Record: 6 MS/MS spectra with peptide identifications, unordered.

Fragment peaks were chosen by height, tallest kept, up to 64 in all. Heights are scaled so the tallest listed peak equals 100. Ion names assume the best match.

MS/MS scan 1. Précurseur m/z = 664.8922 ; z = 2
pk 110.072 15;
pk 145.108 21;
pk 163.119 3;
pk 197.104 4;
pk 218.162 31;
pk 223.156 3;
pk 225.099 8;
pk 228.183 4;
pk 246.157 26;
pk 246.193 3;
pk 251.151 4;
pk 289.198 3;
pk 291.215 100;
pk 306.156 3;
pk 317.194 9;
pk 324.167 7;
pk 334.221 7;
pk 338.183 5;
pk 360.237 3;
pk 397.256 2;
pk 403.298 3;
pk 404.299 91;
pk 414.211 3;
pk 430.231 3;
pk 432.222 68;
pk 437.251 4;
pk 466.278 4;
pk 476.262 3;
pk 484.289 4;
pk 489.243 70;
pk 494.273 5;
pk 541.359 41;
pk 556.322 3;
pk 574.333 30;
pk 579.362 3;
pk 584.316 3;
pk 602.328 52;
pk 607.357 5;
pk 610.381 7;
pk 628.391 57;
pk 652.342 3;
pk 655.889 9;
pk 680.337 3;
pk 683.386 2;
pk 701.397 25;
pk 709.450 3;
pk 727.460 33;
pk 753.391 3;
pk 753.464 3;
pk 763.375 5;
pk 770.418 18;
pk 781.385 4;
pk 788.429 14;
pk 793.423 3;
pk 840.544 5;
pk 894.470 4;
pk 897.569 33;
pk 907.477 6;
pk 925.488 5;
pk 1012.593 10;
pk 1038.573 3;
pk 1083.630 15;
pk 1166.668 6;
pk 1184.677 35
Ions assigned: {"imm(H)": 110.07, "intact tag": 145.11, "internal-SH-CO": 197.10, "a1": 218.16, "internal-HL-CO": 223.16, "internal-SH": 225.10, "b1": 246.16, "internal-HL": 251.15, "a2": 289.20, "y1": 291.22, "internal-VSH-H2O": 306.16, "b2": 317.19, "internal-VSH": 324.17, "internal-SHL": 338.18, "y2": 404.30, "b3-H2O": 414.21, "b3": 432.22, "internal-IVSH": 437.25, "b4": 489.24, "y3": 541.36, "a5": 574.33, "b5-H2O": 584.32, "b5": 602.33, "y4-H2O": 610.38, "y4": 628.39, "p-H2O 2+": 655.89, "b6-H2O": 683.39, "b6": 701.40, "y5-H2O": 709.45, "y5": 727.46, "b7-H2O": 770.42, "b7": 788.43, "y6": 840.54, "y7": 897.57, "b8-H2O": 907.48, "b8": 925.49, "y8": 1012.59, "b9": 1038.57, "y9": 1083.63}
Possible sequences: {"[iTRAQ4plex]-TADGIVSHLK[iTRAQ4plex]": "near certain, 99%"}
PTMs: an iTRAQ 4-plex tag on the N-terminus and an iTRAQ 4-plex tag on K10
Calculated mass: 1327.7703 Da
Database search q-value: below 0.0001

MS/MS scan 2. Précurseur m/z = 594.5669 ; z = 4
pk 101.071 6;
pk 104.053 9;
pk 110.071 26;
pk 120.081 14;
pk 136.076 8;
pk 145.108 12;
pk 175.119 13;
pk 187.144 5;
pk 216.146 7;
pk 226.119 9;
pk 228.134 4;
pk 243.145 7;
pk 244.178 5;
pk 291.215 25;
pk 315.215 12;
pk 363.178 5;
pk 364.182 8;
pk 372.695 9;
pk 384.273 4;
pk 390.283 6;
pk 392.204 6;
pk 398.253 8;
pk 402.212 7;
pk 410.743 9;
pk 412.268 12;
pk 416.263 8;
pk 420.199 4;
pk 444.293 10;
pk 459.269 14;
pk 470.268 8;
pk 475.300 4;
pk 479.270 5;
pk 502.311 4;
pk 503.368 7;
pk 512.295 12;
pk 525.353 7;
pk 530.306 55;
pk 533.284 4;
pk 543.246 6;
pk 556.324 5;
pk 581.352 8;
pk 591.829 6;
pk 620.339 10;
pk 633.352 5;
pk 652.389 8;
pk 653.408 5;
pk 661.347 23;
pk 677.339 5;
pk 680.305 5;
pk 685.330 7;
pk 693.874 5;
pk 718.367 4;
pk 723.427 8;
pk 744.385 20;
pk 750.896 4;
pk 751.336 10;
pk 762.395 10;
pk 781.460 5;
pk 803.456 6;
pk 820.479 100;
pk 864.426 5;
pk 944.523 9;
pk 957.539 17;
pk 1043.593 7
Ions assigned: {"imm(Q)": 101.07, "imm(M)": 104.05, "imm(H)": 110.07, "imm(F)": 120.08, "intact tag": 145.11, "y1": 175.12, "b1": 216.15, "internal-PQ": 226.12, "internal-LN": 228.13, "b2": 315.22, "internal-PQH": 363.18, "b3-H2O": 398.25, "y8 2+": 410.74, "b3": 416.26, "internal-GPQH": 420.20, "y4": 444.29, "y9 2+": 479.27, "a4": 502.31, "b4-H2O": 512.30, "b4": 530.31, "internal-PAAHGV": 533.28, "y5": 581.35, "y11 2+": 591.83, "y12 2+": 620.34, "a5": 633.35, "y6": 652.39, "b5": 661.35, "y13 2+": 693.87, "y7": 723.43, "b6-H2O": 744.39, "y14 2+": 750.90, "b6": 762.40, "y8-NH3": 803.46, "y8": 820.48, "y9": 957.54}
Possible sequences: {"[iTRAQ4plex]-AVTNMTLNFGPQHPAAHGVLR": "near certain, 99%"}
PTMs: an iTRAQ 4-plex tag on the N-terminus
Calculated mass: 2374.2450 Da
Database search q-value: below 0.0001

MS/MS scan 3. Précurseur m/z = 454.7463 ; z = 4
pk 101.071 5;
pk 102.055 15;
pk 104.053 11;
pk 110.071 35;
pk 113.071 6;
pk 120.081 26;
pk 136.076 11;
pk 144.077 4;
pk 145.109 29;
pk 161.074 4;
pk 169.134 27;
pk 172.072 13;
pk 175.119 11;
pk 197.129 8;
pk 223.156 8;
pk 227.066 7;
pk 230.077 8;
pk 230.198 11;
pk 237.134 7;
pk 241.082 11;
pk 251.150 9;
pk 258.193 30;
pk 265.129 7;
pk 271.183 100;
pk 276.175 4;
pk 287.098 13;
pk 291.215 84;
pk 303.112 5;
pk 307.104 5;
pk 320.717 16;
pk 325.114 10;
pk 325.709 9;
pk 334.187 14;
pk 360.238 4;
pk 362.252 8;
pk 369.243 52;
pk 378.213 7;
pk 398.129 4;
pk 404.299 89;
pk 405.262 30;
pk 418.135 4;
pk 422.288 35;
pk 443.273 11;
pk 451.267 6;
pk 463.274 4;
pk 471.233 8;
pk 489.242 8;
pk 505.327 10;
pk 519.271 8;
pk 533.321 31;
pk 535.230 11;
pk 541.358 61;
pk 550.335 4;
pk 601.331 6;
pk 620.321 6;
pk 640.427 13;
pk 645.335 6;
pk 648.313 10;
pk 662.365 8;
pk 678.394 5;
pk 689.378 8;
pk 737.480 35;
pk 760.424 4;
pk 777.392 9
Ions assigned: {"imm(Q)": 101.07, "imm(E)": 102.06, "imm(M)": 104.05, "imm(H)": 110.07, "imm(F)": 120.08, "internal-NG-CO": 144.08, "intact tag": 145.11, "internal-PV-CO": 169.13, "internal-NG": 172.07, "internal-PV": 197.13, "internal-HL-CO": 223.16, "internal-DN": 230.08, "a1": 230.20, "internal-VH": 237.13, "internal-HL": 251.15, "b1": 258.19, "y3 2+": 271.18, "internal-DNG": 287.10, "y1": 291.22, "internal-NGM": 303.11, "y4 2+": 320.72, "internal-PVH": 334.19, "y5 2+": 369.24, "y2": 404.30, "b2": 405.26, "y7 2+": 463.27, "a3": 505.33, "b3": 533.32, "y3": 541.36, "y4": 640.43, "b4-NH3": 645.34, "b4": 662.37, "y5": 737.48, "b5": 777.39}
Possible sequences: {"[iTRAQ4plex]-LFQEDNGMPVHLK[iTRAQ4plex]": "near certain, 99%"}
PTMs: an iTRAQ 4-plex tag on the N-terminus and an iTRAQ 4-plex tag on K13
Calculated mass: 1814.9593 Da
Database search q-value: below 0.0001

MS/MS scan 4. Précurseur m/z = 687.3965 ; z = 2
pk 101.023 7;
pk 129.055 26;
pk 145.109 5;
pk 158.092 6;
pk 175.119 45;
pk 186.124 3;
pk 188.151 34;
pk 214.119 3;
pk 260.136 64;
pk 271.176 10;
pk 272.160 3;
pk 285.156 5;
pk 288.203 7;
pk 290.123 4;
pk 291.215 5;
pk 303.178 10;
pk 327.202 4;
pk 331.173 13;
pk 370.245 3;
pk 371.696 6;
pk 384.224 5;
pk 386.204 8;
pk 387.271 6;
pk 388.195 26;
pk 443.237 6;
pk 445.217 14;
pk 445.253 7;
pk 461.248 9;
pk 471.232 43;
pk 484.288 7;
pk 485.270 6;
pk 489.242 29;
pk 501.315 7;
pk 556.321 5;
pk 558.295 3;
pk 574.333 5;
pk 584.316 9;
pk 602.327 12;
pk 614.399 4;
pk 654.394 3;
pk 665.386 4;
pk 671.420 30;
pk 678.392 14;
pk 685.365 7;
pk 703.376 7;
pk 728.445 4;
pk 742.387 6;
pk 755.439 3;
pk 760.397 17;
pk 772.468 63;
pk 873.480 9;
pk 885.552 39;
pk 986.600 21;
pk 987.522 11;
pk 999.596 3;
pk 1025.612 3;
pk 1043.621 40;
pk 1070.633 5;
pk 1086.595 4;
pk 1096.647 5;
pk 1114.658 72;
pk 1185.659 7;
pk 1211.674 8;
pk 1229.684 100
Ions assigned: {"intact tag": 145.11, "y1-NH3": 158.09, "y1": 175.12, "internal-NV-CO": 186.12, "internal-NV": 214.12, "b1": 260.14, "y2-NH3": 271.18, "internal-GTI": 272.16, "internal-GLN": 285.16, "y2": 288.20, "a2": 303.18, "internal-LNV": 327.20, "b2": 331.17, "y3-NH3": 370.25, "internal-GLNV": 384.22, "internal-TGLN": 386.20, "y3": 387.27, "b3": 388.20, "a4": 461.25, "b4-H2O": 471.23, "y4-NH3": 484.29, "b4": 489.24, "y4": 501.32, "a5": 574.33, "b5-H2O": 584.32, "b5": 602.33, "y5": 614.40, "y6-NH3": 654.39, "y6": 671.42, "p-H2O 2+": 678.39, "b6-H2O": 685.37, "b6": 703.38, "b7-H2O": 742.39, "y7-NH3": 755.44, "b7": 760.40, "y7": 772.47, "b8": 873.48, "y8": 885.55, "y9": 986.60, "b9": 987.52, "y10-H2O": 1025.61, "y10": 1043.62, "b10": 1086.60, "y11-H2O": 1096.65, "y11": 1114.66}
Possible sequences: {"[iTRAQ4plex]-DAGTITGLNVLR": "near certain, 99%"}
PTMs: an iTRAQ 4-plex tag on the N-terminus
Calculated mass: 1372.7796 Da
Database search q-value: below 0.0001

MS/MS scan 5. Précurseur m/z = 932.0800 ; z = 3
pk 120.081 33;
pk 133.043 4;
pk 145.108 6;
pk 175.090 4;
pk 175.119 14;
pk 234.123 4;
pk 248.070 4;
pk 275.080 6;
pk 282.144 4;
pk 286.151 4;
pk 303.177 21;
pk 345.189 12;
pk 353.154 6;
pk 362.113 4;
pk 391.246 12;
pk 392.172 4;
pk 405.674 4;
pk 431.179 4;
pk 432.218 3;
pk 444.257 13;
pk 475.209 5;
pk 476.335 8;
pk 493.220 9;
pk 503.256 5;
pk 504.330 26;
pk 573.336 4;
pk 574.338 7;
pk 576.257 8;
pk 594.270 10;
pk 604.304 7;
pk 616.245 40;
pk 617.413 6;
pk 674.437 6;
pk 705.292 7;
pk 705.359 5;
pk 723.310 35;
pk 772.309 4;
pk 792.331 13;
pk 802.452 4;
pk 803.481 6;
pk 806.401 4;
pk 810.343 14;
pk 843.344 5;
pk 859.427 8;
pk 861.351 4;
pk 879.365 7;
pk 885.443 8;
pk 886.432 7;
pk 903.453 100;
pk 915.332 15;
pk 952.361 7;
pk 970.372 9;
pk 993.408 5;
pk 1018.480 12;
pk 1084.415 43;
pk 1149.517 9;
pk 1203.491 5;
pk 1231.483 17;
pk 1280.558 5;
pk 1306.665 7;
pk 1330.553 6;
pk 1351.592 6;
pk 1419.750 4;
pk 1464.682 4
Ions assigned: {"imm(F)": 120.08, "imm(C(cam))": 133.04, "intact tag": 145.11, "y1": 175.12, "internal-SC[Carbamidomethyl]": 248.07, "internal-C[Carbamidomethyl]N": 275.08, "y2-NH3": 286.15, "y2": 303.18, "internal-SC[Carbamidomethyl]N": 362.11, "b2": 392.17, "y3": 432.22, "b3-H2O": 475.21, "b3": 493.22, "y4": 503.26, "b4-H2O": 576.26, "b4": 594.27, "y5": 604.30, "y6": 705.36, "b5": 723.31, "b6-H2O": 792.33, "y7": 806.40, "b6": 810.34, "y8-H2O": 885.44, "y8-NH3": 886.43, "y8": 903.45, "b7-H2O": 952.36, "b7": 970.37, "y9": 1018.48, "b8": 1084.42, "y10": 1149.52, "a9": 1203.49, "b9": 1231.48, "y11": 1280.56, "b10": 1330.55, "y12": 1351.59, "y13": 1464.68}
Possible sequences: {"[iTRAQ4plex]-SC[Carbamidomethyl]TTESC[Carbamidomethyl]NFVLAMMDPTTTAEQR": "near certain, 99%"}
PTMs: an iTRAQ 4-plex tag on the N-terminus, carbamidomethylation on C2 and carbamidomethylation on C7
Calculated mass: 2793.2200 Da
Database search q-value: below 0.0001

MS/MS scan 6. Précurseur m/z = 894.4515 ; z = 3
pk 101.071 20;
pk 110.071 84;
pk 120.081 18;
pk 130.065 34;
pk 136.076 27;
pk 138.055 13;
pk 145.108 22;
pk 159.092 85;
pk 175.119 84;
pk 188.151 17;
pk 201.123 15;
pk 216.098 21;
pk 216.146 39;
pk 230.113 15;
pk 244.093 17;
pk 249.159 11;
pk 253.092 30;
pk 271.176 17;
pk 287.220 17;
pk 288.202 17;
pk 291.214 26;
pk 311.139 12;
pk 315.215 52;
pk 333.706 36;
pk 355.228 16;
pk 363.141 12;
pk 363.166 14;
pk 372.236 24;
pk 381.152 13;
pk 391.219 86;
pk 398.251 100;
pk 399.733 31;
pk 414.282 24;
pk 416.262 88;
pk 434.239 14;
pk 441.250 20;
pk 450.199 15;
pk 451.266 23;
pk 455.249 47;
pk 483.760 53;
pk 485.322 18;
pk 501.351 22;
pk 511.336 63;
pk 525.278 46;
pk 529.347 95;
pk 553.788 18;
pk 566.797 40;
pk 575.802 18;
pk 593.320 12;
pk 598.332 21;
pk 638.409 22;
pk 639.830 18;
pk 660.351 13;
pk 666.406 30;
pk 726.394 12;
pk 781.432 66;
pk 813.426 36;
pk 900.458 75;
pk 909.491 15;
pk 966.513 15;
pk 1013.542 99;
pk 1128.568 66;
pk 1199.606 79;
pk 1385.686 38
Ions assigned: {"imm(Q)": 101.07, "imm(H)": 110.07, "imm(F)": 120.08, "imm(Y)": 136.08, "intact tag": 145.11, "imm(W)": 159.09, "y1": 175.12, "a1": 188.15, "internal-VT": 201.12, "internal-SQ": 216.10, "b1": 216.15, "internal-TQ": 230.11, "internal-DQ": 244.09, "internal-HD": 253.09, "y2-NH3": 271.18, "a2": 287.22, "y2": 288.20, "internal-FY": 311.14, "b2": 315.22, "b5 2+": 333.71, "internal-SQF": 363.17, "internal-HDQ": 381.15, "b6 2+": 391.22, "b3-H2O": 398.25, "b3": 416.26, "y3-NH3": 434.24, "internal-SSQF": 450.20, "y3": 451.27, "b7 2+": 455.25, "b8 2+": 483.76, "a4": 501.35, "b4-H2O": 511.34, "b9-H2O 2+": 525.28, "b4": 529.35, "b10-H2O 2+": 575.80, "y4": 598.33, "a5": 638.41, "b11-H2O 2+": 639.83, "b5": 666.41, "y5": 726.39, "b6": 781.43, "y6": 813.43, "y7": 900.46, "b7": 909.49, "b8": 966.51, "y8": 1013.54, "y9": 1128.57, "y10": 1199.61, "y11": 1385.69}
Possible sequences: {"[iTRAQ4plex]-AVTLHDQGTTQWADLSSQFYLR": "near certain, 99%"}
PTMs: an iTRAQ 4-plex tag on the N-terminus
Calculated mass: 2680.3367 Da
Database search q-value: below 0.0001

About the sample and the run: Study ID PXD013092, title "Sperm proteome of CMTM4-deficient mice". Sample from Mus musculus. Enzyme: trypsin. Recorded on Q Exactive.